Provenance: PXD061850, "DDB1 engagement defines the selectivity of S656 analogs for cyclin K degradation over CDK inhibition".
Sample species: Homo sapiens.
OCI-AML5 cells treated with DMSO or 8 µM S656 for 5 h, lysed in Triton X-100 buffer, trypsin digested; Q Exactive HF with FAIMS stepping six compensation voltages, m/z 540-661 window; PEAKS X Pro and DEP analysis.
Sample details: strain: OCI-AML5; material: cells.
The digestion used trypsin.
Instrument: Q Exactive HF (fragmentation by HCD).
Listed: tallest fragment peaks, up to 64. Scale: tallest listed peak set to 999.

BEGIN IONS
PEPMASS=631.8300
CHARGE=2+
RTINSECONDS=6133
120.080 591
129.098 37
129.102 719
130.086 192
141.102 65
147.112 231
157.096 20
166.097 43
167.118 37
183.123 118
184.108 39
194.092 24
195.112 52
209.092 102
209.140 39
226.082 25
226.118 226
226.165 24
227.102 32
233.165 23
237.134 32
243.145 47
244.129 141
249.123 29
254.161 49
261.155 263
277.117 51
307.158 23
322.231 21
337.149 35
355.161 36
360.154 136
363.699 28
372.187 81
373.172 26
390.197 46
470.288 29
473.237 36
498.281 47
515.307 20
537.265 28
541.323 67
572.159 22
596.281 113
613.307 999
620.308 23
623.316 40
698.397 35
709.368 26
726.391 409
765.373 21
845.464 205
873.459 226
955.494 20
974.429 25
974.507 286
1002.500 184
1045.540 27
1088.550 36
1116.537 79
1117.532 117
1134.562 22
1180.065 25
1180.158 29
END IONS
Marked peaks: y1+ (147.112), y2+ (261.155), y3+ (390.197), y4+ (537.265), y6+ (765.373), b1+ (183.123), b2+ (254.161), b4+ (498.281), b5+ (613.307), b5++ (307.158), b6+ (726.391), b6++ (363.699), b7+ (873.459), b8+ (1002.500), b9+ (1116.537), y1-H2O+ (129.102), y1-NH3+ (130.086), y2-H2O+ (243.145), y2-NH3+ (244.129), y3-H2O+ (372.187), y3-NH3+ (373.172), b2-NH3+ (237.134), b5-NH3+ (596.281), b6-NH3+ (709.368), a2+ (226.165), a4+ (470.288), a6+ (698.397), a7+ (845.464), a8+ (974.507), a9+ (1088.550), p-NH3++ (623.316), int FE-CO (249.123), int FE (277.117), int PFD (360.154), int PFDL (473.237), int PFDLF (620.308), imm. F (120.080)
Plausible peptides:
- [Delta:H(2)C(2)]-RAPFDLFENK	probable, 85%
Theoretical neutral mass: 1261.6455 Da
Mass error: -0.1 ppm
Intensity explained: 82%
Bonds covered: 8 of 9
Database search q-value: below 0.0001
Precursor neutral mass: 1261.645 Da
Order not fixed by the main ion series: P3-F4